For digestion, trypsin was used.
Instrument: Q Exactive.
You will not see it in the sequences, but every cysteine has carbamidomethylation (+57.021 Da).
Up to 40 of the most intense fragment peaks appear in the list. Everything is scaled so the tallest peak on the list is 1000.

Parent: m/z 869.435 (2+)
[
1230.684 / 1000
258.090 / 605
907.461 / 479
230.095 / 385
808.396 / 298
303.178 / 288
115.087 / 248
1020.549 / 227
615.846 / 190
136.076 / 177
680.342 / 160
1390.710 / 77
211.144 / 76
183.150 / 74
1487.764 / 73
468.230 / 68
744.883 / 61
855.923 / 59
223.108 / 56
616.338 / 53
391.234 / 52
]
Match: YSPCPLLVQYVDAGR, very strong
Calculated mass: 1736.8556 Da
Matched intensity: 90%
Measured neutral mass: 1736.855 Da
Peak labels: {"136.076": "Y immonium", "183.150": "internal PL-CO", "211.144": "internal PL", "223.108": "a2", "230.095": "internal PC-CO", "258.090": "internal PC", "303.178": "y3", "468.230": "internal PCPL", "615.846": "y11^2", "680.342": "y6", "808.396": "y7", "907.461": "y8", "1020.549": "y9", "1230.684": "y11", "1390.710": "y12", "1487.764": "y13"}